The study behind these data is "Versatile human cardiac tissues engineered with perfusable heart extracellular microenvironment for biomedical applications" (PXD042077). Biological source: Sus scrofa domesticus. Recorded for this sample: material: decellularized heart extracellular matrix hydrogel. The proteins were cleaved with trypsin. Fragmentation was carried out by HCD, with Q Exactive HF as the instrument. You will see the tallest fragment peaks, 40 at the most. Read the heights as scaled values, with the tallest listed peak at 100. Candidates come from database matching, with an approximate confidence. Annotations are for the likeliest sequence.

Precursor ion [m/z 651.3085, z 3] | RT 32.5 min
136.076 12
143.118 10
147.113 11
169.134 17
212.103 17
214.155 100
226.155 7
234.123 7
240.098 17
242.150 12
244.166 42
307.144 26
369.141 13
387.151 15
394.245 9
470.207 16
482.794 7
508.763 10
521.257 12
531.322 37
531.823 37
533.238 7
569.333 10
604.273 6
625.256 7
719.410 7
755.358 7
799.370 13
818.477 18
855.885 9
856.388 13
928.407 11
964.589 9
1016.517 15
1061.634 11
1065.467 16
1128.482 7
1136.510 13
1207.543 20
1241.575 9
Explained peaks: y(1) at 147.11; y(2) at 307.14; y(3) at 470.21; y(6) at 799.37; y(7) at 928.41; y(8) at 1065.47; y(8) 2+ at 533.24; y(9) at 1136.51; y(10) at 1207.54; y(10) 2+ at 604.27; y(15) 2+ at 855.89; b(2) at 242.15; a(2) at 214.16; Y immonium at 136.08; y(15) 2+ isotope at 856.39
Peptide matches:
1. (cam)-ALDSTTVAAHESEIYC(cam)K | 65%
Precursor neutral mass: 1950.904 Da